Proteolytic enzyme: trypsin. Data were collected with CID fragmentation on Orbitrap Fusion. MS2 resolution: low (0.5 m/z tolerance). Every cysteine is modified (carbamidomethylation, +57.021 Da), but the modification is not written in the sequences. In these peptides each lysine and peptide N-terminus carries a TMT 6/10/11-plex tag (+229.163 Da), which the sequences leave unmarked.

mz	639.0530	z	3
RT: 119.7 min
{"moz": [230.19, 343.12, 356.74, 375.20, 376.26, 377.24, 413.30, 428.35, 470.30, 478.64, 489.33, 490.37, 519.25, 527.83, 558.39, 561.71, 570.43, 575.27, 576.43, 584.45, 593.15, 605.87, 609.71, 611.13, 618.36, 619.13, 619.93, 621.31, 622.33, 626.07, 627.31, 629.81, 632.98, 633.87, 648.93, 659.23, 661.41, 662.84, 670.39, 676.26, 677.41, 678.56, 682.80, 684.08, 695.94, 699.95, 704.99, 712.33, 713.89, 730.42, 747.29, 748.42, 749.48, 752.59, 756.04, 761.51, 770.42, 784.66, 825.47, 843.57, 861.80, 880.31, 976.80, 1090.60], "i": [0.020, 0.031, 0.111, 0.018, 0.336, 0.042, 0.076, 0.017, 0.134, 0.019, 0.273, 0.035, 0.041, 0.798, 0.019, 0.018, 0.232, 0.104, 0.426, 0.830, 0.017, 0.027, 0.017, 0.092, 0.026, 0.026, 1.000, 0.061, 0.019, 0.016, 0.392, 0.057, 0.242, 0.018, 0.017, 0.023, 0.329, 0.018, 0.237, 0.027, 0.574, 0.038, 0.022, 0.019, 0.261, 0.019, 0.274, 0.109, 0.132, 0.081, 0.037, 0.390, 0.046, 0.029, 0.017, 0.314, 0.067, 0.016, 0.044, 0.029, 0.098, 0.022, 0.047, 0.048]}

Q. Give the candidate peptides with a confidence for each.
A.
* VVFHLNDLATSLK (99%)

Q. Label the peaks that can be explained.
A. 356.74: b4++, 376.26: y1+, 377.24: y1+ isotope, 413.30: b5++, 470.30: b6++, 489.33: y2+, 490.37: y2+ isotope, 527.83: b7++, 575.27: b3+ or b8-H2O++, 576.43: y3+, 584.45: b8++, 611.13: b9-H2O++ or b9-NH3++, 619.93: b9++, 632.98: precursor-H2O+++, 661.41: b10-H2O++, 670.39: b10++, 677.41: y4+, 678.56: y4+ isotope, 704.99: b11-H2O++, 712.33: b4+, 713.89: b11++, 730.42: y5-H2O+, 748.42: y5+, 749.48: y5+ isotope, 761.51: b12-H2O++, 770.42: b12++, 825.47: b5+, 843.57: y6-H2O+, 1090.60: y8+

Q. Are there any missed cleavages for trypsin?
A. There are none.

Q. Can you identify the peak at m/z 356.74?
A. m/z 356.74, ion b4++, the first 4 residues (VVFH), charge 2+.